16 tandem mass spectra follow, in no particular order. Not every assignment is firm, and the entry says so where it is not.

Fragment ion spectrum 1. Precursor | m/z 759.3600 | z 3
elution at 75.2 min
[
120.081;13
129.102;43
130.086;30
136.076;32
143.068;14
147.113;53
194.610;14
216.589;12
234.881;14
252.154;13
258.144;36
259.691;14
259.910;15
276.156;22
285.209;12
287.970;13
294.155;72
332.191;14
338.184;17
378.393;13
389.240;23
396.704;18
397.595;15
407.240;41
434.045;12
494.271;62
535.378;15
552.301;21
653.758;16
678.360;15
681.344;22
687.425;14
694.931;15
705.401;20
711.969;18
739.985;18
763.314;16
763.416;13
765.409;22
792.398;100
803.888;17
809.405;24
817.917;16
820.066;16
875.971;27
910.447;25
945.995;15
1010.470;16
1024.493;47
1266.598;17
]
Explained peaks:
* 147.113 = y1 +K
* 276.156 = y2 +E
* 389.240 = y3 +L
* 552.301 = y4 +Y
* 681.344 = y5 +E
* 809.405 = y6 +Q
* 910.447 = y7 +T
* 1024.493 = y8 +N
* 1266.598 = y10 +NQ
* 294.155 = b2 +(carb)-LH
* 407.240 = b3 +I
* 494.271 = b4 +S
* 678.360 = b6 +PS
* 792.398 = b7 +N
* 396.704 = b7++
* 1010.470 = b9 +MS
* 130.086 = y1-NH3
* 258.144 = y2-H2O
* 129.102 = a1
* 338.184 = internal HIS
* 136.076 = Imm-Y
Putative peptide: (carb)-LHISPSNMSNQNTQEYLEK
Match confidence: fairly high, 90%
Alternative assignments: none in contention
Error: +1.9 ppm; Intensity explained: 62%; Bond coverage: 14 of 18; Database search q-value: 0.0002

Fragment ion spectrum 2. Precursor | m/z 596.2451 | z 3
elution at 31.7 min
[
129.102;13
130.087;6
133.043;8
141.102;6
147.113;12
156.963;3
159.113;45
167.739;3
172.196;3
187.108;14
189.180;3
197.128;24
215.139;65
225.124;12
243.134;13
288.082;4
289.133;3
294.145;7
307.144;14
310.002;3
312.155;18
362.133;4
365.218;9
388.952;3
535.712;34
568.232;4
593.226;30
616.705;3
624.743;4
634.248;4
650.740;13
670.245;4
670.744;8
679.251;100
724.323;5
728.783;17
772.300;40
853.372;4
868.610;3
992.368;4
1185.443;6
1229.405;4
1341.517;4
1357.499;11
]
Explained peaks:
* 147.113 = y1 +K
* 307.144 = y2 +C(cam)
* 724.323 = y5 +RC(cam)T
* 853.372 = y6 +E
* 535.712 = y8++ +GC(cam)
* 1185.443 = y9 +D
* 593.226 = y9++
* 650.740 = y10++ +D
* 1357.499 = y11 +G
* 679.251 = y11++
* 728.783 = y12++ +V
* 772.300 = y13++ +S
* 243.134 = b2 +EL
* 129.102 = y1-H2O
* 130.087 = y1-NH3
* 289.133 = y2-H2O
* 670.245 = y11-H2O++
* 670.744 = y11-NH3++
* 225.124 = b2-H2O
* 312.155 = b3-H2O
* 215.139 = a2
* 159.113 = internal SV-CO
* 187.108 = internal SV
* 288.082 = internal GDD
* 133.043 = Imm-C(cam)
Putative peptide: ELSVGDDGC(cam)ERC(cam)TC(cam)K with an M+1 precursor
Match confidence: high, 99%
Alternative assignments: none in contention
Intensity explained: 84%; Bond coverage: 10 of 14; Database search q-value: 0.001

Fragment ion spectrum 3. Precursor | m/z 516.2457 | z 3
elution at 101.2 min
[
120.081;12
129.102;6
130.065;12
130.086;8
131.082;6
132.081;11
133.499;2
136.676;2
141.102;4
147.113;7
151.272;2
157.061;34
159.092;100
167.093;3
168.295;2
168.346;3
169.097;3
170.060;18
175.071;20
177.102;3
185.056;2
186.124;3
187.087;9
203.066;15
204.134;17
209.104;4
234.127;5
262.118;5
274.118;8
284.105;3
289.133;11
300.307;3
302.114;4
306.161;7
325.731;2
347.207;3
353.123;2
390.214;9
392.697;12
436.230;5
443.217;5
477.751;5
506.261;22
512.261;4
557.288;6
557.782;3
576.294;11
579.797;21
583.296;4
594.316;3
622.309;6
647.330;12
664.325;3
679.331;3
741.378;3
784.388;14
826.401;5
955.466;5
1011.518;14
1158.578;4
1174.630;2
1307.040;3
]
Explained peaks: -
Putative peptide: no reliable match

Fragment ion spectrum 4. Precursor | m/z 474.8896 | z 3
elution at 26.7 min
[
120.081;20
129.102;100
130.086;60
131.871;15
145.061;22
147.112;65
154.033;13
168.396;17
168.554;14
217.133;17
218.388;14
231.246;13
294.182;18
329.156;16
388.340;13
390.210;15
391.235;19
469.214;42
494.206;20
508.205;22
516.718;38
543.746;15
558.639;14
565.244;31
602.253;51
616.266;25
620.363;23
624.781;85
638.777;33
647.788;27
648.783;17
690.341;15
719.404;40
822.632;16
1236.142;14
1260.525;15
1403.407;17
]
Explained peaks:
* 147.112 = y1 +K
* 294.182 = y2 +F
* 391.235 = y3 +P
* 329.156 = b2 +(carb)-ER
* 602.253 = b5 +TGD
* 516.718 = b8++ +NC(cam)R
* 565.244 = b9++ +P
* 638.777 = b10++ +F
* 129.102 = y1-H2O
* 130.086 = y1-NH3
* 690.341 = y5-NH3
* 508.205 = b8-NH3++
* 145.061 = a1
* 469.214 = p-NH3+++
* 120.081 = Imm-F
Putative peptide: (carb)-ERTGDNC(cam)RPFK
Match confidence: fairly high, 90%
Alternative assignments: none in contention
Error: -0.0 ppm; Intensity explained: 55%; Bond coverage: 5 of 10; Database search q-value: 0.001

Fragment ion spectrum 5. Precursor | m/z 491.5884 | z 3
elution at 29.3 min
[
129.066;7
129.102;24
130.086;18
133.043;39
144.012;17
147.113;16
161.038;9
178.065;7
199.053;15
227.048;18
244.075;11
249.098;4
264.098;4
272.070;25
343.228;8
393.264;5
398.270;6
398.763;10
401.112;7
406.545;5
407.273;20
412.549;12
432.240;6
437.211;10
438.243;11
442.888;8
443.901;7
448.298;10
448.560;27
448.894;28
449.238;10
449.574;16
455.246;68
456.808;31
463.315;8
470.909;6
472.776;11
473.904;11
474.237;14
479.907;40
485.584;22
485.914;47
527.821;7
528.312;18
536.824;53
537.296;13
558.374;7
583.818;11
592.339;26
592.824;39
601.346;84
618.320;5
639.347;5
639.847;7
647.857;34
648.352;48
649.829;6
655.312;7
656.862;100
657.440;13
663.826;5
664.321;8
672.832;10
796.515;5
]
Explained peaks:
* 147.113 = y1 +K
* 558.374 = y5
* 657.440 = y6 +V
* 407.273 = y7++ +R
* 456.808 = y8++ +V
* 536.824 = y9++ +C(cam)
* 601.346 = y10++ +E
* 656.862 = y11++ +Q(-nh3)
* 438.243 = y11+++
* 272.070 = b2 +C(cam)Q(-nh3)
* 401.112 = b3 +E
* 663.826 = b11++
* 129.102 = y1-H2O
* 130.086 = y1-NH3
* 796.515 = y7-NH3
* 398.763 = y7-NH3++
* 448.298 = y8-NH3++
* 528.312 = y9-NH3++
* 592.339 = y10-H2O++
* 647.857 = y11-H2O++
* 648.352 = y11-NH3++
* 655.312 = b11-NH3++
* 133.043 = a1
* 244.075 = a2
* 485.584 = p-H2O+++
* 485.914 = p-NH3+++
Putative peptide: C(cam)Q(-nh3)EC(cam)VRVIRAAK
Match confidence: medium, 75%
Alternative assignments: none in contention

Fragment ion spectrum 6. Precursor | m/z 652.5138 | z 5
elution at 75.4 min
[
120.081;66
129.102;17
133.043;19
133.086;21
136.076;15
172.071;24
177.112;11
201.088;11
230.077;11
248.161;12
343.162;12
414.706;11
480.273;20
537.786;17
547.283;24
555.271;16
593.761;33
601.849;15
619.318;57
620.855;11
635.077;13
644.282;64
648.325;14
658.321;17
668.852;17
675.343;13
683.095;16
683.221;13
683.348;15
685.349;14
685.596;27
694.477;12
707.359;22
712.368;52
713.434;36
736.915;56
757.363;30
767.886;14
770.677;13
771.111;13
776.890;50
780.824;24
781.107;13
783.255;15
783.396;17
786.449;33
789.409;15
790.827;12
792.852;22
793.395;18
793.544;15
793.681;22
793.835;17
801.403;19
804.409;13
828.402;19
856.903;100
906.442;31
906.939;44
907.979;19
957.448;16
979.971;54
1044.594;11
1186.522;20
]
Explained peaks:
* 480.273 = y8++
* 537.786 = y9++ +D
* 619.318 = y10++ +Y
* 668.852 = y11++ +V
* 712.368 = y12++ +S
* 776.890 = y13++ +E
* 856.903 = y14++ +C(cam)
* 906.442 = y15++ +V
* 979.971 = y16++ +F
* 644.282 = b5
* 757.363 = b6 +I
* 828.402 = b7 +A
* 414.706 = b7++
* 957.448 = b8 +E
* 1186.522 = b10 +ND
* 593.761 = b10++
* 129.102 = y1-H2O
* 767.886 = y13-H2O++
* 133.043 = a1
* 201.088 = internal AE
* 230.077 = internal ND
* 343.162 = internal NDI
* 120.081 = Imm-F
* 136.076 = Imm-Y
* 906.939 = y15++ 13C
Putative peptide: C(cam)RPTEIAENDIFVC(cam)ESVYDESNRVARK with an M+1 precursor
Match confidence: high, 99%
Alternative assignments: none in contention
Intensity explained: 53%; Bond coverage: 14 of 26; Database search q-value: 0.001

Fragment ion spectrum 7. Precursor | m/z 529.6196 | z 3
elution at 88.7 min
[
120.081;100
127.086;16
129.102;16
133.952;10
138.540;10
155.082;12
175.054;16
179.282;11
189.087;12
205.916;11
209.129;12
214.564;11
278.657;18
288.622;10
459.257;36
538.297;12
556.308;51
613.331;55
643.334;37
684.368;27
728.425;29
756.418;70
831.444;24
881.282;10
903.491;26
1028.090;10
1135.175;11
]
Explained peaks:
* 459.257 = y5
* 556.308 = y6 +P
* 278.657 = y6++
* 613.331 = y7 +G
* 684.368 = y8 +A
* 831.444 = y9 +F
* 175.054 = b1 +(carb)-M
* 643.334 = b6
* 756.418 = b7 +L
* 903.491 = b8 +F
* 129.102 = y1-H2O
* 538.297 = y6-H2O
* 728.425 = a7
* 127.086 = internal GP-CO
* 155.082 = internal GP
* 120.081 = Imm-F
Putative peptide: (carb)-MAGRALLFAGPPGTGK
Match confidence: very low, 35%
Alternative assignments: none in contention

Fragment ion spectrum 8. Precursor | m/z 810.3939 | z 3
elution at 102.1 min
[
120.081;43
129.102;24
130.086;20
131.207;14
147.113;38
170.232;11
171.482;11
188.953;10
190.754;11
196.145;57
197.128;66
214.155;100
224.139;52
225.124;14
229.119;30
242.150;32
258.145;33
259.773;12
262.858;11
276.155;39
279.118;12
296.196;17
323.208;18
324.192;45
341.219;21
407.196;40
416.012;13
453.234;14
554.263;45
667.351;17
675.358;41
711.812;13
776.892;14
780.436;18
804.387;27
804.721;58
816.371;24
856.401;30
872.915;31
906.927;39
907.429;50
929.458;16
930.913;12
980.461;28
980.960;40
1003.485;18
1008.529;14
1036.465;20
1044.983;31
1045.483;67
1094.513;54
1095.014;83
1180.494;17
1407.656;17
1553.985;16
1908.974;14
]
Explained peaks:
* 147.113 = y1 +K
* 276.155 = y2 +E
* 407.196 = y3 +M
* 554.263 = y4 +F
* 667.351 = y5 +L
* 780.436 = y6 +L
* 1008.529 = y8 +PM
* 675.358 = y11++ +GRQ
* 856.401 = y14++ +C(cam)SD
* 906.927 = y15++ +T
* 980.461 = y16++ +F
* 1044.983 = y17++ +E
* 1094.513 = y18++ +V
* 242.150 = b2 +QL
* 341.219 = b3 +V
* 129.102 = y1-H2O
* 130.086 = y1-NH3
* 258.145 = y2-H2O
* 1036.465 = y17-NH3++
* 224.139 = b2-H2O
* 225.124 = b2-NH3
* 323.208 = b3-H2O
* 324.192 = b3-NH3
* 453.234 = b4-NH3
* 816.371 = b14-H2O++
* 872.915 = b15-H2O++
* 929.458 = b16-H2O++
* 1003.485 = b17-NH3++
* 214.155 = a2
* 804.387 = p-H2O+++
* 804.721 = p-NH3+++
* 229.119 = internal VE
* 279.118 = internal FM
* 120.081 = Imm-F
* 907.429 = y15++ 13C
* 980.960 = y16++ 13C
* 1045.483 = y17++ 13C
* 1095.014 = y18++ 13C
Putative peptide: QLVEFTC(cam)SDGRQPMLLFMEK
Match confidence: high, 99%
Alternative assignments: none in contention
Error: +0.4 ppm; Intensity explained: 80%; Bond coverage: 13 of 19; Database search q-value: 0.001

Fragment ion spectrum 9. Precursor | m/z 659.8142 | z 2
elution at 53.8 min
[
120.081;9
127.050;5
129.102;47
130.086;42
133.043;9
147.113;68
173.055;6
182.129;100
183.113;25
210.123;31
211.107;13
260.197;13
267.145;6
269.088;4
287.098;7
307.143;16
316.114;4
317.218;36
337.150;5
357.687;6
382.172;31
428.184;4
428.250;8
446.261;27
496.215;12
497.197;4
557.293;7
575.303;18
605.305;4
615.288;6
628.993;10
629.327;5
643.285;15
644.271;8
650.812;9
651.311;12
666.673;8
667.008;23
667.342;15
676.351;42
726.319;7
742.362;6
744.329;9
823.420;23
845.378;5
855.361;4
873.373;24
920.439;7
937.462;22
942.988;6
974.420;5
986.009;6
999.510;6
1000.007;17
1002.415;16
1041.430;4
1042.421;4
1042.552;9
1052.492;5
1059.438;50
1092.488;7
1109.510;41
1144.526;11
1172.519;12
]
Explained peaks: -
Putative peptide: unknown

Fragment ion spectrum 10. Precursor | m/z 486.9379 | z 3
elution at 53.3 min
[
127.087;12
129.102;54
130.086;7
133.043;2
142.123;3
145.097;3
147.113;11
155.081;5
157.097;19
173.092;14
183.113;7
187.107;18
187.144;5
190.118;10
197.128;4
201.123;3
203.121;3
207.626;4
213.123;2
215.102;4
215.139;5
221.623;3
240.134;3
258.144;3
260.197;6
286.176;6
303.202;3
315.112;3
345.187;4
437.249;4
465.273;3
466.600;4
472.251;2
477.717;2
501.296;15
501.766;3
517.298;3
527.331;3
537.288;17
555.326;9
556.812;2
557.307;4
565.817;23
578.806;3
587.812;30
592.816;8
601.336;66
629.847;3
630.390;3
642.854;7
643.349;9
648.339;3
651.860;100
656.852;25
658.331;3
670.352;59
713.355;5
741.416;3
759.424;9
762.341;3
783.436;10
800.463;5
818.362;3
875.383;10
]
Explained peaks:
* 147.113 = y1 +K
* 501.296 = y9++
* 565.817 = y10++ +E
* 601.336 = y11++ +A
* 651.860 = y12++ +T
* 157.097 = b1 +(carb)-L
* 258.144 = b2 +T
* 556.812 = b10++
* 656.852 = b12++ +AE
* 130.086 = y1-NH3
* 557.307 = y5-NH3
* 642.854 = y12-H2O++
* 643.349 = y12-NH3++
* 240.134 = b2-H2O
* 648.339 = b12-NH3++
* 129.102 = a1
* 145.097 = internal TA-CO
* 155.081 = internal TA-H2O
* 173.092 = internal TA
* 183.113 = internal SL-H2O
* 201.123 = internal SL
Putative peptide: (carb)-LTAESLARARAEK
Match confidence: fairly high, 85%
Alternative assignments: none in contention
Error: -2.2 ppm; Intensity explained: 56%; Bond coverage: 6 of 12; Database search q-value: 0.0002

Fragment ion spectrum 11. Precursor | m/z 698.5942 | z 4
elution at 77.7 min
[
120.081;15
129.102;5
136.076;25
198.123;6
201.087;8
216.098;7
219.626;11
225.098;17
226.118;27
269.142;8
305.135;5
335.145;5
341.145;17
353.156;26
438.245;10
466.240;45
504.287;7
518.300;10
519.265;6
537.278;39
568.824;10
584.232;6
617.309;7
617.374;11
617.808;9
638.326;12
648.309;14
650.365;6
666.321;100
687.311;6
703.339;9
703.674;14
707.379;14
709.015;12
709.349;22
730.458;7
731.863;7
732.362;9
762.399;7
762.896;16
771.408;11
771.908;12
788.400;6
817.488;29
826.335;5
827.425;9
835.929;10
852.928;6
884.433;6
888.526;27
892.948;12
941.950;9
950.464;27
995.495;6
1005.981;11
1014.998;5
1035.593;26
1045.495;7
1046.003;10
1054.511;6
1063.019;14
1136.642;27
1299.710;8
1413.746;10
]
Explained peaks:
* 504.287 = y4
* 617.374 = y5 +L
* 730.458 = y6 +L
* 817.488 = y7 +S
* 888.526 = y8 +A
* 1035.593 = y9 +F
* 518.300 = y9++
* 1136.642 = y10 +T
* 568.824 = y10++
* 1299.710 = y11 +Y
* 1413.746 = y12 +N
* 707.379 = y12++
* 771.408 = y13++ +Q
* 835.929 = y14++ +E
* 892.948 = y15++ +N
* 950.464 = y16++ +D
* 1063.019 = y18++ +PQ
* 709.015 = y18+++
* 225.098 = b2 +HS
* 353.156 = b3 +Q
* 466.240 = b4 +I
* 537.278 = b5 +A
* 269.142 = b5++
* 666.321 = b6 +E
* 129.102 = y1-H2O
* 762.399 = y13-H2O++
* 762.896 = y13-NH3++
* 884.433 = y15-NH3++
* 941.950 = y16-NH3++
* 1005.981 = y17-NH3++
* 1054.511 = y18-NH3++
* 335.145 = b3-H2O
* 519.265 = b5-H2O
* 648.309 = b6-H2O
* 438.245 = a4
* 638.326 = a6
* 198.123 = internal PQ-CO
* 201.087 = internal AE
* 216.098 = internal SQ
* 226.118 = internal PQ
* 341.145 = internal PQD
* 584.232 = internal PQDNE
* 120.081 = Imm-F
* 136.076 = Imm-Y
* 709.349 = y18+++ 13C
* 771.908 = y13++ 13C
Putative peptide: HSQIAEPQDNEQNYTFASLLRNSK with an M+1 precursor
Match confidence: high, 99%
Alternative assignments: none in contention
Intensity explained: 85%; Bond coverage: 18 of 23; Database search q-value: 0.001

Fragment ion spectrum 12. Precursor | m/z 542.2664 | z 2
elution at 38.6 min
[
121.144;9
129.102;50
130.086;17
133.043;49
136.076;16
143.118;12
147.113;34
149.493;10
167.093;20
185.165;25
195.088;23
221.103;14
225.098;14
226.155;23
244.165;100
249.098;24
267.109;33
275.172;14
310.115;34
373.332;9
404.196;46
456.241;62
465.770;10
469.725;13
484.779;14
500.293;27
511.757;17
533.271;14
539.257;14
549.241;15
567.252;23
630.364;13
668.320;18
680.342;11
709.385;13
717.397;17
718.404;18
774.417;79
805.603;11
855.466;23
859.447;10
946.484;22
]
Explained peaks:
* 147.113 = y1 +K
* 244.165 = y2 +P
* 404.196 = y3 +C(cam)
* 630.364 = y5 +II
* 717.397 = y6 +S
* 774.417 = y7 +G
* 456.241 = y8++ +H
* 310.115 = b2 +(carb)-EH
* 567.252 = b5 +GSI
* 680.342 = b6 +I
* 129.102 = y1-H2O
* 130.086 = y1-NH3
* 226.155 = y2-H2O
* 549.241 = b5-H2O
* 539.257 = a5
* 167.093 = internal HG-CO
* 195.088 = internal HG
* 133.043 = Imm-C(cam)
Putative peptide: (carb)-EHGSIIC(cam)PK
Match confidence: fairly high, 90%
Alternative assignments: none in contention
Error: +0.3 ppm; Intensity explained: 62%; Bond coverage: 8 of 8; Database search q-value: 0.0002

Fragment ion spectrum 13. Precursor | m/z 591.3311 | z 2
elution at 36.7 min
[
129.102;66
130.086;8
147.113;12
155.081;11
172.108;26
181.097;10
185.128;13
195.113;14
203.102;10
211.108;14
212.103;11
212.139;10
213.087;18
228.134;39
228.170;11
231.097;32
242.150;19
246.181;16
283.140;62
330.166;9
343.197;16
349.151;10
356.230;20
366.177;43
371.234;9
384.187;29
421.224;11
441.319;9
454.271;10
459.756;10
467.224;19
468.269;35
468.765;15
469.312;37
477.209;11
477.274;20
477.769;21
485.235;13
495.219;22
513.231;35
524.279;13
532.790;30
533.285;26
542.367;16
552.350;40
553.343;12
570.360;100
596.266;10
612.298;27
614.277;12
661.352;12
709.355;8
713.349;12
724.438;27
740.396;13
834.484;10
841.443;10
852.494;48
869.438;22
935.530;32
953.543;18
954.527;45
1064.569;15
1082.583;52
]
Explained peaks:
* 147.113 = y1 +K
* 612.298 = y5
* 713.349 = y6 +T
* 841.443 = y7 +K
* 421.224 = y7++
* 954.527 = y8 +L
* 477.769 = y8++
* 228.134 = b2 +(cam)-AV
* 469.312 = b4 +LK
* 570.360 = b5 +T
* 129.102 = y1-H2O
* 130.086 = y1-NH3
* 468.765 = y8-H2O++
* 552.350 = b5-H2O
* 441.319 = a4
* 542.367 = a5
Putative peptide: (cam)-AVLKTSTNYK
Match confidence: medium, 70%
Alternative assignments: none in contention

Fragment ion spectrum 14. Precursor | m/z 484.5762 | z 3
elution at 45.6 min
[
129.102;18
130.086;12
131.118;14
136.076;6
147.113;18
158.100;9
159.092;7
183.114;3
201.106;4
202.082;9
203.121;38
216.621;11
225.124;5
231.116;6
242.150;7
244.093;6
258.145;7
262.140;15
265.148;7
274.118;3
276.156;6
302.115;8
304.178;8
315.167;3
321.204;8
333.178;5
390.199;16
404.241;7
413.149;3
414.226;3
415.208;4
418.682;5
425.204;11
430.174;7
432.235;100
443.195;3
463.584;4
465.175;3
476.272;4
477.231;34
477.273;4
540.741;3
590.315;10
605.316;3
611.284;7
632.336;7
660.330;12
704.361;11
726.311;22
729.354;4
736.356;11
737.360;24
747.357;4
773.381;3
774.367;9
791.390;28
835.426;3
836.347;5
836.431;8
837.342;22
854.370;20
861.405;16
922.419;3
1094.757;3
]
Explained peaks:
* 147.113 = y1 +K
* 276.156 = y2 +E
* 333.178 = y3 +G
* 390.199 = y4 +G
* 477.231 = y5 +S
* 590.315 = y6 +L
* 704.361 = y7 +N
* 791.390 = y8 +S
* 304.178 = b2 +RF
* 432.235 = b3 +Q
* 216.621 = b3++
* 265.148 = b4++ +P
* 660.330 = b5 +M
* 747.357 = b6 +S
* 861.405 = b7 +N
* 129.102 = y1-H2O
* 130.086 = y1-NH3
* 258.145 = y2-H2O
* 315.167 = y3-H2O
* 773.381 = y8-H2O
* 774.367 = y8-NH3
* 414.226 = b3-H2O
* 415.208 = b3-NH3
* 729.354 = b6-H2O
* 404.241 = a3
* 632.336 = a5
* 202.082 = internal SN
* 244.093 = internal GGE
* 430.174 = internal PMSN
Putative peptide: RFQPMSNLSGGEK with an M+1 precursor
Match confidence: high, 99%
Alternative assignments: none in contention
Intensity explained: 56%; Bond coverage: 11 of 12; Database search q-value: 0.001

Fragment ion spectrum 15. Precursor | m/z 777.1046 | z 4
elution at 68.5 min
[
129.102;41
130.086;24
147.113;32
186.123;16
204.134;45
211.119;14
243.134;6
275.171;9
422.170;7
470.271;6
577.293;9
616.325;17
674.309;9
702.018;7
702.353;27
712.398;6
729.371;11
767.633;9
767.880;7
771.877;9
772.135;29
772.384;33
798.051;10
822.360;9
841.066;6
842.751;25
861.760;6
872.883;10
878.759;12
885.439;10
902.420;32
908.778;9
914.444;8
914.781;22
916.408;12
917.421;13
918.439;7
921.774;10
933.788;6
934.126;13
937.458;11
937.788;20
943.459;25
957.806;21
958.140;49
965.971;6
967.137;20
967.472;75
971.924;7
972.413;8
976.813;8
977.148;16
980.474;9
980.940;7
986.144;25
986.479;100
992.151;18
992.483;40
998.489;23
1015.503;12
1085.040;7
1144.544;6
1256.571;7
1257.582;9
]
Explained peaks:
* 147.113 = y1 +K
* 422.170 = y3 +C(cam)D
* 822.360 = y13++
* 872.883 = y14++ +T
* 916.408 = y15++ +S
* 674.309 = b6
* 902.420 = b8 +VE
* 1015.503 = b9 +L
* 1144.544 = b10 +E
* 129.102 = y1-H2O
* 130.086 = y1-NH3
* 971.924 = y16-NH3++
Putative peptide: LRSDDSVELEQSTGTLEDRYC(cam)NIC(cam)DK with an M+2 precursor
Match confidence: fairly high, 90%
Alternative assignments: none in contention
Intensity explained: 18%; Bond coverage: 9 of 25; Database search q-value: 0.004

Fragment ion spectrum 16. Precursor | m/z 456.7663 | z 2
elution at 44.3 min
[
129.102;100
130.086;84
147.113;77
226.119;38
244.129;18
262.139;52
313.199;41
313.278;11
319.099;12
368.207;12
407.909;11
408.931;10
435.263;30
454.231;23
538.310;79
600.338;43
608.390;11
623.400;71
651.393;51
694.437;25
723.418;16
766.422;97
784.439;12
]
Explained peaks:
* 147.113 = y1 +K
* 262.139 = y2 +D
* 600.338 = y6
* 313.199 = b2 +(carb)-LR
* 538.310 = b5 +PGA
* 651.393 = b6 +L
* 766.422 = b7 +D
* 130.086 = y1-NH3
* 244.129 = y2-H2O
* 129.102 = a1
* 623.400 = a6
* 226.119 = internal PGA
* 454.231 = internal PGALD
Putative peptide: (carb)-LRPGALDK
Match confidence: fairly high, 90%
Alternative assignments: none in contention
Error: -0.9 ppm; Intensity explained: 84%; Bond coverage: 4 of 7; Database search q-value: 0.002

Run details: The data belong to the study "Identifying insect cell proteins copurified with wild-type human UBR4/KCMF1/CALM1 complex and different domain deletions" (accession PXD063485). The material is from Trichoplusia ni. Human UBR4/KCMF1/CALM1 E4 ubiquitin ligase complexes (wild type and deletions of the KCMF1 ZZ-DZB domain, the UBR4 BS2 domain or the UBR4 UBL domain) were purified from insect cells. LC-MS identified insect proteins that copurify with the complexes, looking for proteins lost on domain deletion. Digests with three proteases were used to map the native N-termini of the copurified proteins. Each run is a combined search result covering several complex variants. Sample details: strain: High Five cells; material: purified recombinant human UBR4/KCMF1/CALM1 complex with copurified insect proteins; extract: HisTrap affinity and size-exclusion purification. Digested with trypsin. Peptides were fragmented with HCD and the spectra were recorded on Orbitrap Exploris 480.